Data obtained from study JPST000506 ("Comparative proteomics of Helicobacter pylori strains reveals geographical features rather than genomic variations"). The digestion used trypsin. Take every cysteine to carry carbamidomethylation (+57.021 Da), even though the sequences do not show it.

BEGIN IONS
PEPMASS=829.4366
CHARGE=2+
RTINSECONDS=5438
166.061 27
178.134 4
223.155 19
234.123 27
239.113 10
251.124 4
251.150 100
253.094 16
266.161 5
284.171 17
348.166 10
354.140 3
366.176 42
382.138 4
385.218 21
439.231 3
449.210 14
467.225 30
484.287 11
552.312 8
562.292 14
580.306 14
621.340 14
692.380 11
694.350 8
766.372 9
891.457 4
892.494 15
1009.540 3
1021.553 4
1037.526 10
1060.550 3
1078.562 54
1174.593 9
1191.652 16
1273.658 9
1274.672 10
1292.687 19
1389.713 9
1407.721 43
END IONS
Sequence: LHDTIGESLAHVTHK, 99%
PTMs: none | Formula: C72H116N22O23 | Calculated mass: 1656.8584 Da | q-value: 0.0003 | Observed mass: 1656.859 Da
Peak annotations: 223.155 a2, 239.113 int. TH, 251.150 b2, 253.094 int. HD, 266.161 y2-H2O, 284.171 y2, 348.166 b3-H2O, 354.140 int. HDT, 366.176 b3, 385.218 y3, 439.231 a4, 449.210 b4-H2O, 467.225 b4, 484.287 y4, 552.312 a5, 562.292 b5-H2O, 580.306 b5, 621.340 y5, 692.380 y6, 766.372 b7, 892.494 y8, 1021.553 y9, 1037.526 b10, 1060.550 y10-H2O, 1078.562 y10, 1174.593 b11, 1191.652 y11, 1273.658 b12, 1274.672 y12-H2O, 1292.687 y12, 1389.713 y13-H2O, 1407.721 y13